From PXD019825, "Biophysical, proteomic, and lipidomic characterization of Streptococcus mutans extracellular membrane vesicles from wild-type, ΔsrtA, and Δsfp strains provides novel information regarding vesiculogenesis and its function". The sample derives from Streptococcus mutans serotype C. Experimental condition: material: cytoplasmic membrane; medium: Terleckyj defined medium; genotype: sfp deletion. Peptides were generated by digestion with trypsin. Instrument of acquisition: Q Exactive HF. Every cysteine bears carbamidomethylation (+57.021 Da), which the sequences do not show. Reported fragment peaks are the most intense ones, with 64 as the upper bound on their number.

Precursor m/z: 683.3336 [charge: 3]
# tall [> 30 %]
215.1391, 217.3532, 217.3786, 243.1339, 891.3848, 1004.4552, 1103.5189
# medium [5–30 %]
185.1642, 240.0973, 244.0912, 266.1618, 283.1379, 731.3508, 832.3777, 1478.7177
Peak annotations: y6 = 731.35, y7 = 891.38, y8 = 1004.46, y9 = 1103.52, y12 = 1478.72, b2 = 243.13, b8 = 832.38, y2-H2O = 266.16, a2 = 215.14, GAD internal = 244.09
Top candidate: LEQAGADFIVICTNTMHK, highly likely
Mods: only the fixed ones
Explained intensity: 78%
Cleavages seen: 7 of 17
Protein: Amino acid recemase (SMU_54, Q8DWJ1)
Organism: Streptococcus mutans
Residues whose order the peaks leave open: L1-E2, Q3-A6, D7-F8, T13-K18